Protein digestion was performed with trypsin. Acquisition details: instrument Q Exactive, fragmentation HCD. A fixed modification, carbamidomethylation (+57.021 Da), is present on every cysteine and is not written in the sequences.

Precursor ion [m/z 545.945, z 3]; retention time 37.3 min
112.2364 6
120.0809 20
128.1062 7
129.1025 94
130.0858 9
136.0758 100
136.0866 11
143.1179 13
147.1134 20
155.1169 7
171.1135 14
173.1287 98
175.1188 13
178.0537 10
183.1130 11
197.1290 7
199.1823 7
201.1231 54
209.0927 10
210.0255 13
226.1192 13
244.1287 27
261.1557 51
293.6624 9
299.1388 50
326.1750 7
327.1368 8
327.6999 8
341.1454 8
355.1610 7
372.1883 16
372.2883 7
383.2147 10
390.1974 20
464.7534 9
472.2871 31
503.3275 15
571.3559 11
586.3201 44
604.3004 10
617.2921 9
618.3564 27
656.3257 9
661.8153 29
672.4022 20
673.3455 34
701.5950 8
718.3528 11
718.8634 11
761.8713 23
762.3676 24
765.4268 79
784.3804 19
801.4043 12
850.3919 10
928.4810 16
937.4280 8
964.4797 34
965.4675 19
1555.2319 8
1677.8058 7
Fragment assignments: 147.1134 is y1, 261.1557 is y2, 390.1974 is y3, 586.3201 is y5, 293.6624 is y5^2+, 673.3455 is y6, 801.4043 is y7, 964.4797 is y8, 604.3004 is y10^2+, 661.8153 is y11^2+, 718.3528 is y12^2+, 761.8713 is y13^2+, 201.1231 is b2, 129.1025 is y1-18, 130.0858 is y1-17, 244.1287 is y2-17, 372.1883 is y3-18, 656.3257 is y6-17, 784.3804 is y7-17, 183.1130 is b2-18, 173.1287 is a2, 197.1290 is internal-PV, 136.0758 is immonium Y, 762.3676 is y13^2+ isotope
Putative peptide: LSLDDKYQSPVENK - high
Mods: none
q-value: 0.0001
Measured neutral mass: 1634.813 Da
Order taken from the database: D5-K6, P10-V11